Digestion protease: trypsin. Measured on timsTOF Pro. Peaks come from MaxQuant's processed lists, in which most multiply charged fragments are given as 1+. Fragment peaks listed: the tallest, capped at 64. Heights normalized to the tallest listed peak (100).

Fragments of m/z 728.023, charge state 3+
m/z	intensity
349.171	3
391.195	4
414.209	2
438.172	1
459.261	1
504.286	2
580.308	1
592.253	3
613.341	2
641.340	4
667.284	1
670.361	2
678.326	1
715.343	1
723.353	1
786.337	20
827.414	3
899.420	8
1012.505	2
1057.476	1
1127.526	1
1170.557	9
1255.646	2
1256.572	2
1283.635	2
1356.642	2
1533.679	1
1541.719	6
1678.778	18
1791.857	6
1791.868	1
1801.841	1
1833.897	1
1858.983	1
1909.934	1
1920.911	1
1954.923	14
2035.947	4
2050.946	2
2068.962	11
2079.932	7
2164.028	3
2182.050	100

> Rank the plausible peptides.
- LNYIHWVEDLIGHQDSDK 0.99

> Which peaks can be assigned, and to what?
349.171 [y3]; 391.195 [b3]; 414.209 [b6^2]; 438.172 [int GHQD]; 504.286 [b4]; 592.253 [y5]; 613.341 [a5]; 641.340 [b5]; 678.326 [y12^2]; 786.337 [y7]; 827.414 [b6]; 899.420 [y8]; 1012.505 [y9]; 1127.526 [y10]; 1170.557 [b9]; 1255.646 [a10]; 1256.572 [y11]; 1283.635 [b10]; 1541.719 [y13]; 1678.778 [y14]; 1791.868 [y15]; 1833.897 [b15]; 1920.911 [b16]; 1954.923 [y16]; 2035.947 [b17]; 2050.946 [y17-H2O]; 2068.962 [y17]; 2182.050 [prec]

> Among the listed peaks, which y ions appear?
y3, y5, y7, y8, y9, y10, y11, y12, y13, y14, y15, y16 and y17.

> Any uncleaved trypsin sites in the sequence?
Missed sites: 0.

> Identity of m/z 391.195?
m/z 391.195, ion b3, the first 3 residues (LNY), charge 1+.

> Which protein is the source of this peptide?
RNA N(6)-adenosine-methyltransferase METTL16 (Mettl16, Q9CQG2), residues 83 to 100.